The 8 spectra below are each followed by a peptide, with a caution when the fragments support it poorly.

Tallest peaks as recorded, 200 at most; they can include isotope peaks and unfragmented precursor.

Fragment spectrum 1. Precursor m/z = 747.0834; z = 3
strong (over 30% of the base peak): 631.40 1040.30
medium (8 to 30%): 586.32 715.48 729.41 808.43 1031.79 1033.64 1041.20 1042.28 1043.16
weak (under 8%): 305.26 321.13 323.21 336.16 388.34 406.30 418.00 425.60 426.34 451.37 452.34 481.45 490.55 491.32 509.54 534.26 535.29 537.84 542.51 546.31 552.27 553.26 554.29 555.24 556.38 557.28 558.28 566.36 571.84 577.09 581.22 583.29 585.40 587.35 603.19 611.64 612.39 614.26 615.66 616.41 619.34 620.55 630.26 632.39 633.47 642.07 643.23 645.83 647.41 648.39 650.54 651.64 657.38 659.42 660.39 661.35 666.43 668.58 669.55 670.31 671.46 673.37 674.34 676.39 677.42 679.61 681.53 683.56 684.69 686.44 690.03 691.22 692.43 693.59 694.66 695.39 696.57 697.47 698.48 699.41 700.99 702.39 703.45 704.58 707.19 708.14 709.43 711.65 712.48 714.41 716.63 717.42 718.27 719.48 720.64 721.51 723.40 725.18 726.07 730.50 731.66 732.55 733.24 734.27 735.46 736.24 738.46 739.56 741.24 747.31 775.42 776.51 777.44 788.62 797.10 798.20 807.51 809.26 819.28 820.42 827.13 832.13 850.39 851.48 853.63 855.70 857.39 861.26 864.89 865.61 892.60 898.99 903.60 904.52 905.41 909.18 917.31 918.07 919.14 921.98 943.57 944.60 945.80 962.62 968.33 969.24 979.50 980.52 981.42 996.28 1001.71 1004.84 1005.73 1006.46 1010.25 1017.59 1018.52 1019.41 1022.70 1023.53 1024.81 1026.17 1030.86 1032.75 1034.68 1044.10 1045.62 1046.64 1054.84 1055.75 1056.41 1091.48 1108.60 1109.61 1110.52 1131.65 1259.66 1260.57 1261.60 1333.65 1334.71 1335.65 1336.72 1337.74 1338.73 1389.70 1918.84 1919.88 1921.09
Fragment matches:
- y5(2+), 490.55
- b2, 534.26
- b2+i, 535.29
- b3, 647.41
- b3+i, 648.39
- y3-NH3, 719.48
- y9(2+), 732.55
- b4, 775.42
- b5, 903.60
- b11(2+), 968.33
Best hit: (tmtpro)-TQLQQNIEENK(tmtpro)ER picked at isotope +1
Match probability: 0.85

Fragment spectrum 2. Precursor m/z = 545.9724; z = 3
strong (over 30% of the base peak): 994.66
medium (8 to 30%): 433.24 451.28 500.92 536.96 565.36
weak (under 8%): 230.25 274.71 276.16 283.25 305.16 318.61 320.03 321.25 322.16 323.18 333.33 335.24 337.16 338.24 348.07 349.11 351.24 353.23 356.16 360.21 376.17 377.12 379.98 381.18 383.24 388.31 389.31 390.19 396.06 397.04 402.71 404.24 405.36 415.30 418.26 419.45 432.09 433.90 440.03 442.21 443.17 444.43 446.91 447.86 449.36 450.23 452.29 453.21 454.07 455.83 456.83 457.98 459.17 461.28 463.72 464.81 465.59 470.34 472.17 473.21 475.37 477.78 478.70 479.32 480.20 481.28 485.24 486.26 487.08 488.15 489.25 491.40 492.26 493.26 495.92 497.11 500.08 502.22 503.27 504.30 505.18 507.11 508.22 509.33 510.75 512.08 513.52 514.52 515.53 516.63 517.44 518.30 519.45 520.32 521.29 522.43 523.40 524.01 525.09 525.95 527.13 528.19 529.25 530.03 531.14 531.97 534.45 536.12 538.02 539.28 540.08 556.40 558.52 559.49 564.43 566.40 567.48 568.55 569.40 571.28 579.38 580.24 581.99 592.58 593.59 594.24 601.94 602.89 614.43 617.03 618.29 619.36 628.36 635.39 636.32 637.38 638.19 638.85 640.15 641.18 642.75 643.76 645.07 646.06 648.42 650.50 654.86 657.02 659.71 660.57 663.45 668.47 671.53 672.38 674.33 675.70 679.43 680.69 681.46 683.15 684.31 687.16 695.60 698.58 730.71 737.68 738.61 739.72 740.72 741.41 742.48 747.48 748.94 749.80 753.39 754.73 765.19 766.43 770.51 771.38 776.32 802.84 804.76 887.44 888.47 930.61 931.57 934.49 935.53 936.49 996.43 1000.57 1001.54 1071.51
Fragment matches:
- y1-H2O, 433.24
- b8(2+), 444.43
- y1, 451.28
- y1+i, 452.29
- b9(2+), 500.92
- b4, 503.27
- b4+i, 504.30
- y2, 565.36
- y2+i, 566.40
- y8(2+), 567.48
- y3, 636.32
- y3+i, 637.38
- b8, 887.44
- b8+i, 888.47
Best hit: FQQVPTDALANK(tmtpro)
Match probability: 0.90

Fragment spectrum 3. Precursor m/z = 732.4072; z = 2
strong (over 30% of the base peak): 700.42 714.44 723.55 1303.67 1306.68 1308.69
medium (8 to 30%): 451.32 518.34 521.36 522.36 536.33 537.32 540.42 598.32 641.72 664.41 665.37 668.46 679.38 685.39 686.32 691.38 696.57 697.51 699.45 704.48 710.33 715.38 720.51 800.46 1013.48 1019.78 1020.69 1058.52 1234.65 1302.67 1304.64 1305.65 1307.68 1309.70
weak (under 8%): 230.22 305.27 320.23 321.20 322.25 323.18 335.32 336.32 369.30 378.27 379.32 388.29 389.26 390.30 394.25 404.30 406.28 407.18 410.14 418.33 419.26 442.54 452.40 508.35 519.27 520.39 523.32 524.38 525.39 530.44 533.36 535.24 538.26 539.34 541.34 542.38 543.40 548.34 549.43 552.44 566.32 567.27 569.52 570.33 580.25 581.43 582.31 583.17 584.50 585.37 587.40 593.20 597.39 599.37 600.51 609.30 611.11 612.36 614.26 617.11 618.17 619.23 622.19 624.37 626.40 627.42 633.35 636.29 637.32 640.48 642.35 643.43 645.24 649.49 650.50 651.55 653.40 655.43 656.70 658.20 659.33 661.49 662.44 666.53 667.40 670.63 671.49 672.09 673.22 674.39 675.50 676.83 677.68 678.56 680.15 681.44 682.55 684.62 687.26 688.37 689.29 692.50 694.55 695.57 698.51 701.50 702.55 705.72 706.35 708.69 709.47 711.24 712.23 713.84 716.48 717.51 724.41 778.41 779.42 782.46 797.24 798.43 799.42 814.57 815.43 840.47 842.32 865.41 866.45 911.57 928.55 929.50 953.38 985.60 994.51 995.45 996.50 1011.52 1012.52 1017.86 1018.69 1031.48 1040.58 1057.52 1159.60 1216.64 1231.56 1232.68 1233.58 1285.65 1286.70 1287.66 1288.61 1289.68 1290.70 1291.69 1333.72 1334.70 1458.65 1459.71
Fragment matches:
- a1, 378.27
- b1, 406.28
- b1+i, 407.18
- y1, 451.32
- b2, 535.24
- y2, 598.32
- b3, 664.41
- y3-NH3, 668.46
- y3, 685.39
- b4, 778.41
- y4, 799.42
- b5, 865.41
- y5, 928.55
- b6-H2O, 994.51
- b6-NH3, 995.45
- b6-NH3+i, 996.50
- b6, 1012.52
- y6, 1057.52
Best hit: (tmtpro)-TEENSFK(tmtpro) picked at isotope +1
Match probability: 0.75

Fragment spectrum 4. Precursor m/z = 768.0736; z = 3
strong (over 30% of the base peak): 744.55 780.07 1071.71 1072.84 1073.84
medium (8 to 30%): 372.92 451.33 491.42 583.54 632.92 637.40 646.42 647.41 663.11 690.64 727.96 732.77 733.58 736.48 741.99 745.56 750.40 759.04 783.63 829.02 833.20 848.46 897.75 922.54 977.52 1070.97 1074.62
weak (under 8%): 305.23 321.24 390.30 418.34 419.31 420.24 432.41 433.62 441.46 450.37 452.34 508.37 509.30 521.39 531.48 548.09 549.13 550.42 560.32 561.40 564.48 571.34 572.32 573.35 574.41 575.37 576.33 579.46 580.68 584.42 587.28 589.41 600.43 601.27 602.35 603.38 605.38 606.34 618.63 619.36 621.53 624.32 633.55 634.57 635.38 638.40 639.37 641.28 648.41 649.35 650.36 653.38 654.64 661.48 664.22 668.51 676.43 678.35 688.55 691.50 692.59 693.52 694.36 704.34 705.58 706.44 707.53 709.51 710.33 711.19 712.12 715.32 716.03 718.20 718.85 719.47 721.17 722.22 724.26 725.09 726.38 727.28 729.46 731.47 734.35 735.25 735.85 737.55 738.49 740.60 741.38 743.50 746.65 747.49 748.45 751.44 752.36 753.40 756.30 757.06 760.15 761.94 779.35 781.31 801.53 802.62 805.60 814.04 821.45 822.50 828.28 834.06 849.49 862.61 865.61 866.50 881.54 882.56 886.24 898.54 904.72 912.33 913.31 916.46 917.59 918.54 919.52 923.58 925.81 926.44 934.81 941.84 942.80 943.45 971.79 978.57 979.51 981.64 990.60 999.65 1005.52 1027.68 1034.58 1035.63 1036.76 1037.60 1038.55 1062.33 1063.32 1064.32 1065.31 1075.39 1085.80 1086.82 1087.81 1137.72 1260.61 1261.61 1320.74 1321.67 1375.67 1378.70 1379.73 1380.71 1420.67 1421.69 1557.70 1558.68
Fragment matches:
- y4(2+), 372.92
- a1, 390.30
- b1, 418.34
- b1+i, 419.31
- y1, 451.33
- y1+i, 452.34
- b2, 531.48
- y2, 550.42
- b3, 646.42
- y3, 647.41
- y3+i, 648.41
- y9(2+), 663.11
- y4, 744.55
- y4+i, 745.56
- b5, 848.46
- b5+i, 849.49
- y5, 881.54
- b6, 977.52
- b6+i, 978.57
- b7, 1034.58
- b9, 1260.61
- b9+i, 1261.61
- b10, 1420.67
- b11, 1557.70
Best hit: (tmtpro)-IIDSDEGPEC(cam)HPPVK(tmtpro) picked at isotope +1
Match probability: 0.99

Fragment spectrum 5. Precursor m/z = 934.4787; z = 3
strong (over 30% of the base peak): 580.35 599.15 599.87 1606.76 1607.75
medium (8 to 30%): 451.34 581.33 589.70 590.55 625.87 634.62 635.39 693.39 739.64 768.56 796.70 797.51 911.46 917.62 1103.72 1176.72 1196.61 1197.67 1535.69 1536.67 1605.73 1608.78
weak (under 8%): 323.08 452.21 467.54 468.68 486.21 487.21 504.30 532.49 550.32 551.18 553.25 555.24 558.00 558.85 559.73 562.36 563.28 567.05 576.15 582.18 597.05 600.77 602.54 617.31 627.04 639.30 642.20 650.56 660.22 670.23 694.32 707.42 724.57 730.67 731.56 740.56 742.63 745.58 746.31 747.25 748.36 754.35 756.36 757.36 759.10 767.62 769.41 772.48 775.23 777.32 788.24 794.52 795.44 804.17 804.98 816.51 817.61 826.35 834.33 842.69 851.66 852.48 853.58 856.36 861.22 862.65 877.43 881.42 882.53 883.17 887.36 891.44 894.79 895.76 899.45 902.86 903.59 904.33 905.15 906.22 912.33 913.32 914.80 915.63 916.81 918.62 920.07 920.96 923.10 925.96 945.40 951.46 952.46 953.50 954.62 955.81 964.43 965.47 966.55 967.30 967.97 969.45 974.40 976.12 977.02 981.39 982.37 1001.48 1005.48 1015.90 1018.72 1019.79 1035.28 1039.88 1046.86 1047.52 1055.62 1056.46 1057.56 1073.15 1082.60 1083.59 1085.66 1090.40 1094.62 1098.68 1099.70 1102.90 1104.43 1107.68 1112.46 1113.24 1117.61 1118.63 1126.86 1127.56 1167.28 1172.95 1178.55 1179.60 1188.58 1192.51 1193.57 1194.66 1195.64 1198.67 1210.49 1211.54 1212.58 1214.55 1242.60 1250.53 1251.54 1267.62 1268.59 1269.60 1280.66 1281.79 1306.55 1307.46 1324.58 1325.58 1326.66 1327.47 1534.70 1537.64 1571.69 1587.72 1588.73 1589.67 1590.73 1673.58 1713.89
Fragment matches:
- y1, 451.34
- y1+i, 452.21
- y2-H2O, 562.36
- y2, 580.35
- y2+i, 581.33
- y8(2+), 599.15
- b12(2+) or y9(2+), 634.62
- y3, 693.39
- y11(2+), 739.64
- y4, 794.52
- y13(2+), 796.70
- y15(2+), 911.46
- y6, 952.46
- b9, 981.39
- b9+i, 982.37
- y8-NH3, 1179.60
- b11-H2O, 1192.51
- y8, 1196.61
- b11, 1210.49
- b11+i, 1211.54
- b13, 1324.58
- b15, 1534.70
- b16-H2O, 1587.72
- b16, 1605.73
Best hit: YLSSVSSQETQGGPLAPM(ox)TGTIEK(tmtpro)
Match probability: 0.85
Other possibilities: YLSSVSSQETQGGPLAP(ox)MTGTIEK(tmtpro), probability 0.10
Localization is not certain.

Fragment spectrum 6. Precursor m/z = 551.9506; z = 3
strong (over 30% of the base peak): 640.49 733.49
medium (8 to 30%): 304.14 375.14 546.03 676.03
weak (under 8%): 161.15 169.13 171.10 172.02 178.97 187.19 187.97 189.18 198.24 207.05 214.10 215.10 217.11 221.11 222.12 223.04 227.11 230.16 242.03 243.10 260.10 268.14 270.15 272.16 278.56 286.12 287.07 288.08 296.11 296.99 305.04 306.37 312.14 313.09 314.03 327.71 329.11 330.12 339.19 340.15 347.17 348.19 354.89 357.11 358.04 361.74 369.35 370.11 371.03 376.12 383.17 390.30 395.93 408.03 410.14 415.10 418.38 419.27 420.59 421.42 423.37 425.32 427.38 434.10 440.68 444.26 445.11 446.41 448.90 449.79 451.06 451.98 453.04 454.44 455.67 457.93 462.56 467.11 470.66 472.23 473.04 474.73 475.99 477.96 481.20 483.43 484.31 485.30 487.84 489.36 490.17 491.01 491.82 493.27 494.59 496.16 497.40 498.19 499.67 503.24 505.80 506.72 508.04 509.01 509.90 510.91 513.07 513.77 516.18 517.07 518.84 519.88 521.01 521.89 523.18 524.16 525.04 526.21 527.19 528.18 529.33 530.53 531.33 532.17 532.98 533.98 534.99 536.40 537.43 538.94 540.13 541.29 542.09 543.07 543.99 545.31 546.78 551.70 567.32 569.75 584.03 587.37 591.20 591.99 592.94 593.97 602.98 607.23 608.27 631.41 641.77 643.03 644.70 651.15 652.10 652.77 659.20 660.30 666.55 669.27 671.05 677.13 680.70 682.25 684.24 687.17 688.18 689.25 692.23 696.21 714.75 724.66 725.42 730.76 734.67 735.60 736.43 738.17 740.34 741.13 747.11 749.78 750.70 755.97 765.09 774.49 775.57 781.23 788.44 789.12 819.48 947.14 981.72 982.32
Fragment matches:
- b2, 189.18
- b3-H2O, 286.12
- b3, 304.14
- a4, 347.17
- b4-H2O, 357.11
- b4-H2O+i, 358.04
- b4, 375.14
- b4+i, 376.12
- y9(3+), 427.38
- y6(2+), 484.31
- y11(3+), 489.36
- p-H2O(3+), 546.03
- y8(2+), 591.99
- y9(2+), 640.49
- y10(2+), 676.03
- y11(2+), 733.49
Best hit: STDAPSQSTGDRK(tmtpro)
Match probability: 0.99

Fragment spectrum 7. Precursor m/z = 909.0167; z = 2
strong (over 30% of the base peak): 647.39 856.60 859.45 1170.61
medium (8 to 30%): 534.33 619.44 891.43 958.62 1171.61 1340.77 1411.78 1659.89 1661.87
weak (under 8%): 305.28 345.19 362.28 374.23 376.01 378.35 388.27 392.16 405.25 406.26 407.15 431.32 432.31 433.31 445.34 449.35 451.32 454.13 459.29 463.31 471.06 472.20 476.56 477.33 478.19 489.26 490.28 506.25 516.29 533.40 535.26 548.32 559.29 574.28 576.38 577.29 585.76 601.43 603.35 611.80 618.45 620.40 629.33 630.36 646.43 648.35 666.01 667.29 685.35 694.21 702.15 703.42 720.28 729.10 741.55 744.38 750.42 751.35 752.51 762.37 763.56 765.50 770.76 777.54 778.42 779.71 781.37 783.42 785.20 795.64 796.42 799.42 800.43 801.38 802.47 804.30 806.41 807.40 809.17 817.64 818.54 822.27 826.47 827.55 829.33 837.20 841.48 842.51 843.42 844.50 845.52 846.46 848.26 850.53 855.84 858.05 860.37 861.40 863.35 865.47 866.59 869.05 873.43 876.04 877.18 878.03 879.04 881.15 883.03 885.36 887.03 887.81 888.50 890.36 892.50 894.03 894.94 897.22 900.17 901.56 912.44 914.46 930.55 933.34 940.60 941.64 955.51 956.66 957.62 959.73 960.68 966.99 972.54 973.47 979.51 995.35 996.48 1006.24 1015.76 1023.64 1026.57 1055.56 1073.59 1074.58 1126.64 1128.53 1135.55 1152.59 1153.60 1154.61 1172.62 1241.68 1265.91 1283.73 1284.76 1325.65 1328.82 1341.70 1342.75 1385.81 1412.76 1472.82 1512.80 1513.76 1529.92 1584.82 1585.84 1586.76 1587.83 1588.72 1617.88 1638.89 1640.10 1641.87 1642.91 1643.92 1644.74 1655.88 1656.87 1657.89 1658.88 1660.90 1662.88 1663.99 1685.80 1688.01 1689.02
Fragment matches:
- b1, 406.26
- b1+i, 407.15
- b2, 477.33
- b2+i, 478.19
- b3, 534.33
- b3+i, 535.26
- y6, 576.38
- y6+i, 577.29
- a4, 619.44
- b4, 647.39
- b4+i, 648.35
- y8-NH3, 842.51
- y8-NH3+i, 843.42
- b6, 845.52
- b6+i, 846.46
- y8, 859.45
- y8+i, 860.37
- p-H2O(2+), 900.17
- b7-H2O, 940.60
- b7-H2O+i, 941.64
- b7, 958.62
- b7+i, 959.73
- y9, 972.54
- y9+i, 973.47
- y10, 1073.59
- y10+i, 1074.58
- y11-H2O, 1152.59
- y11, 1170.61
- y11+i, 1171.61
- y12, 1283.73
- y12+i, 1284.76
- y13, 1340.77
- y13+i, 1341.70
- y14, 1411.78
- y14+i, 1412.76
Best hit: (tmtpro)-TAGIPTLPWSGSGLR
Match probability: 0.99

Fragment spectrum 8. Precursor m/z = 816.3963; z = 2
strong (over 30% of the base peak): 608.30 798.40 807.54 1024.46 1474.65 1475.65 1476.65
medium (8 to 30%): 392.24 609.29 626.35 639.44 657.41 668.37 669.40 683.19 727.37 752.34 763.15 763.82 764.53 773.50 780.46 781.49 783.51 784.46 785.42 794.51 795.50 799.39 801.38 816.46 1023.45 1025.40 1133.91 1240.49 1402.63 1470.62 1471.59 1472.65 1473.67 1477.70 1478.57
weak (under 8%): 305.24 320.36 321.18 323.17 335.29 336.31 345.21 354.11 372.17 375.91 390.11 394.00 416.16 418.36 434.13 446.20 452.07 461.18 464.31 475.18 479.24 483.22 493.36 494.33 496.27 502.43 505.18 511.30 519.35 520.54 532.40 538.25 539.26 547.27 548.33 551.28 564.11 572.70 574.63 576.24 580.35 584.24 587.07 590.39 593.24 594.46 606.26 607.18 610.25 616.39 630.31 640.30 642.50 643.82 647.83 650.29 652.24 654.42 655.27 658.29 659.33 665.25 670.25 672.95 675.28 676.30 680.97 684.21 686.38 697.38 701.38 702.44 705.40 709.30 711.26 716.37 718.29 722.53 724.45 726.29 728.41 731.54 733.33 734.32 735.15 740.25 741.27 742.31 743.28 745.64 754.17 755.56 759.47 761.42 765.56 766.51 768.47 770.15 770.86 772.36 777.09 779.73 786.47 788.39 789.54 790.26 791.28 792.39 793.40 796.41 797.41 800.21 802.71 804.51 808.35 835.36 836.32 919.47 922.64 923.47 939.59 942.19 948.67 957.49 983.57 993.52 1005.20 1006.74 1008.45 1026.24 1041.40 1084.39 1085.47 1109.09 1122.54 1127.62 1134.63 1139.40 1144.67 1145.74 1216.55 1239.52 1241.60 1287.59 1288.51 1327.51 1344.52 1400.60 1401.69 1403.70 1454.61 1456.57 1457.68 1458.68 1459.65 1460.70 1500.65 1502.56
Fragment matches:
- y3, 345.21
- b1, 392.24
- y4, 416.16
- b2, 493.36
- y5, 547.27
- a3, 580.35
- b3-H2O, 590.39
- b3, 608.30
- b3+i, 609.29
- y6, 676.30
- b4, 709.30
- p-H2O(2+), 807.54
- y7, 836.32
- y8, 923.47
- y9, 1024.46
- y9+i, 1025.40
- b7, 1085.47
- b8, 1216.55
- y11, 1240.49
- y11+i, 1241.60
- b9, 1287.59
- b9+i, 1288.51
- b10, 1344.52
- b11, 1457.68
- b11+i, 1458.68
Best hit: (tmtpro)-STDTSC(cam)Q(deam)MAGLR
Match probability: 0.40

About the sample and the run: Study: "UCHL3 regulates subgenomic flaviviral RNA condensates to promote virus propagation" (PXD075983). Species: Homo sapiens. The study asks which host proteins associate with Zika virus subgenomic flaviviral RNA (sfRNA) during infection. HEK293 cells expressing a BoxB-tagged sfRNA or a control RNA motif together with the BASU biotin ligase were infected with Zika virus or mock-infected, and biotinylated proteins were captured on streptavidin and quantified by isobaric-labelled LC-MS/MS. Sample conditions: strain: HEK293; material: streptavidin pulldown of cell lysate; extract: biotinylated proteins (BASU proximity labelling, streptavidin enrichment); mixed conditions: ZIKV sfRNA-BoxB or control RNA motif, Zika virus or mock infection. Peptides were generated by digestion with trypsin. The instrument in this experiment was Q Exactive HF; ions were fragmented by CID. MS2 resolution: low (0.5 m/z tolerance).